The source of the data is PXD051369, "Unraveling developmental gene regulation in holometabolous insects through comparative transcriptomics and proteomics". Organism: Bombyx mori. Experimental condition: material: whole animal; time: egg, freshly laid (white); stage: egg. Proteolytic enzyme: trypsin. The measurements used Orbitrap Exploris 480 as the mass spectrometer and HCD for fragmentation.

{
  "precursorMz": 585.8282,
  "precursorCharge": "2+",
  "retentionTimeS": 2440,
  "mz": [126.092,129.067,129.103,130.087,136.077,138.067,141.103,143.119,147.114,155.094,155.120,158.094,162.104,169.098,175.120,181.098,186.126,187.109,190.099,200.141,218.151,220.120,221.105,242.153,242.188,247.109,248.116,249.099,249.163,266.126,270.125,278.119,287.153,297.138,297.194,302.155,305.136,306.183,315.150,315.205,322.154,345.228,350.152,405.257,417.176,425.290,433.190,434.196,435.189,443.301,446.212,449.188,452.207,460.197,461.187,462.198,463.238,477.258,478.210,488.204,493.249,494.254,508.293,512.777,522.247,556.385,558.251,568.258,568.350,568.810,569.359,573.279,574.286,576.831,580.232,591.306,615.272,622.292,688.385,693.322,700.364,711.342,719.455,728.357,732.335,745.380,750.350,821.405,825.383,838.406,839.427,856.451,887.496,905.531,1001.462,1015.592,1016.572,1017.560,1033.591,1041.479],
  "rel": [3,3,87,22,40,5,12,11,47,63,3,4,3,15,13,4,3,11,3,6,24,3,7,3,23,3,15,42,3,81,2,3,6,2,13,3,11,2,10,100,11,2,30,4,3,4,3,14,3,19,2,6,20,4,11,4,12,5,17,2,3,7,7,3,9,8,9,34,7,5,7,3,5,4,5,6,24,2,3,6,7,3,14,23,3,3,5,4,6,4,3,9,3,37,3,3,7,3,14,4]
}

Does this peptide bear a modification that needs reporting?
No, nothing to report.

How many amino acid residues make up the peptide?
Residue count: 9.

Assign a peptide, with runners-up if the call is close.
1) HQWYLKPAK	0.99

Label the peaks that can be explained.
147.11 = y1 | 218.15 = y2 | 315.21 = y3 | 443.30 = y4 | 556.39 = y5 | 719.46 = y6 | 905.53 = y7 | 1033.59 = y8 | 266.13 = b2 | 452.21 = b3 | 615.27 = b4 | 728.36 = b5 | 856.45 = b6 | 477.26 = b7 2+ | 512.78 = b8 2+ | 129.10 = y1-H2O | 130.09 = y1-NH3 | 200.14 = y2-H2O | 297.19 = y3-H2O | 425.29 = y4-H2O | 1016.57 = y8-NH3 | 248.12 = b2-H2O | 249.10 = b2-NH3 | 434.20 = b3-H2O | 839.43 = b6-NH3 | 700.36 = a5 | 141.10 = int. PA-CO | 169.10 = int. PA | 242.19 = int. LK | 350.15 = int. WY | 463.24 = int. WYL | 478.21 = int. QWY | 136.08 = Y immonium

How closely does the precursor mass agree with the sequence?
Theoretical m/z = 585.8246, thus error = +6.2 ppm.

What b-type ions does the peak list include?
b2, b3, b4, b5, b6, b7 and b8.

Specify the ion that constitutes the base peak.
The peak at m/z 315.205 belongs to y3, i.e. the last 3 residues (PAK), charge 1+.